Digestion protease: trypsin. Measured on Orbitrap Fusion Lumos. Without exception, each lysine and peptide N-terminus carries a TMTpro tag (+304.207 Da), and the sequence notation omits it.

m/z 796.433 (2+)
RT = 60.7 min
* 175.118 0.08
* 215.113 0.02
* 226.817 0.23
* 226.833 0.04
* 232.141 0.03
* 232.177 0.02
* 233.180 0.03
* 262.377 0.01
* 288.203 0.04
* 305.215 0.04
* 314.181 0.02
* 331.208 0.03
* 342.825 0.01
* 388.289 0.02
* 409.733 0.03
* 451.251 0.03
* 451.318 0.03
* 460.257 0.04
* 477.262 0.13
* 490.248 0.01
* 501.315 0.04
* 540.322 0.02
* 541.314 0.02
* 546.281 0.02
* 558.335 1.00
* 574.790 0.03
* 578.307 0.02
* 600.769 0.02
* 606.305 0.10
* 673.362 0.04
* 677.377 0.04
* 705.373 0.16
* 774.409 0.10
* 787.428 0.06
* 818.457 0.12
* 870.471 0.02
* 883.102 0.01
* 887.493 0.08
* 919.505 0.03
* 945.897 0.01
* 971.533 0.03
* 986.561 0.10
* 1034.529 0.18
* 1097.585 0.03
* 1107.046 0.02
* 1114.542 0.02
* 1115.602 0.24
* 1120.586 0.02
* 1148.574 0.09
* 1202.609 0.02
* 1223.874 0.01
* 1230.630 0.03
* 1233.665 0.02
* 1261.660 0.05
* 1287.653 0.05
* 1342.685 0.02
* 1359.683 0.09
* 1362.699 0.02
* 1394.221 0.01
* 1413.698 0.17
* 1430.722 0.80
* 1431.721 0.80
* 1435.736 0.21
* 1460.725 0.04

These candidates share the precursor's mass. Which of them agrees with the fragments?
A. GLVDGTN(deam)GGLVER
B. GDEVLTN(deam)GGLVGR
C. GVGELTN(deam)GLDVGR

B: GDEVLTN(deam)GGLVGR.

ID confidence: 99%
Marked peaks:
ion	m/z
y1	175.118
y2	232.141
y3	331.208
y5	501.315
y6	558.335
y7	673.362
y8	774.409
y9	887.493
y10	986.561
y11	1115.602
y12	1230.630
b2	477.262
b3	606.305
b4	705.373
b5	818.457
b6	919.505
b7	1034.529
b9	1148.574
b10	1261.660
y2-NH3	215.113
y3-NH3	314.181
y6-NH3	541.314
y9-NH3	870.471
y11-H2O	1097.585
a3	578.307
a4	677.377
a9	1120.586
a10	1233.665
precursor-H2O 2+	787.428
tag ion	305.215